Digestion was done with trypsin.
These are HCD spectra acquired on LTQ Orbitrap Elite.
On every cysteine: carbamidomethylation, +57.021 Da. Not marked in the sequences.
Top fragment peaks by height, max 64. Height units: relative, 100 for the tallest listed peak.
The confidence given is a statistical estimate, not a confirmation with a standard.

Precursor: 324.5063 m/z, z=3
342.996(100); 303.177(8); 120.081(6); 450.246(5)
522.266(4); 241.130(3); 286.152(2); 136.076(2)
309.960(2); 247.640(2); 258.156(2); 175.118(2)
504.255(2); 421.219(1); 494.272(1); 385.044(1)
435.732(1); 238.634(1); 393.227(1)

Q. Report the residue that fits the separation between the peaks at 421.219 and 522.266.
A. The gap is 101.047, which matches threonine (T), residue mass 101.048.

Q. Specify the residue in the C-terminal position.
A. Arginine [R].

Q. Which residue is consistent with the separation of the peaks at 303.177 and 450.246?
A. The distance between the peaks is 147.069, which fits the residue mass of phenylalanine (F), 147.068.

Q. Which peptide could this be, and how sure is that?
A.
- TRYTFQR [0.99]

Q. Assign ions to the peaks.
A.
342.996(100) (unknown); 303.177(8) (y2); 120.081(6) (Imm-F); 450.246(5) (y3)
522.266(4) (b4); 241.130(3) (b2-NH3); 286.152(2) (y2-NH3); 136.076(2) (Imm-Y)
309.960(2) (unknown); 247.640(2) (unknown); 258.156(2) (b2); 175.118(2) (y1)
504.255(2) (b4-H2O); 421.219(1) (b3); 494.272(1) (a4); 385.044(1) (unknown)
435.732(1) (y6 2+); 238.634(1) (unknown); 393.227(1) (a3)

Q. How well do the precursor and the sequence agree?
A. theoretical_mz=324.5068; error=-1.4 ppm.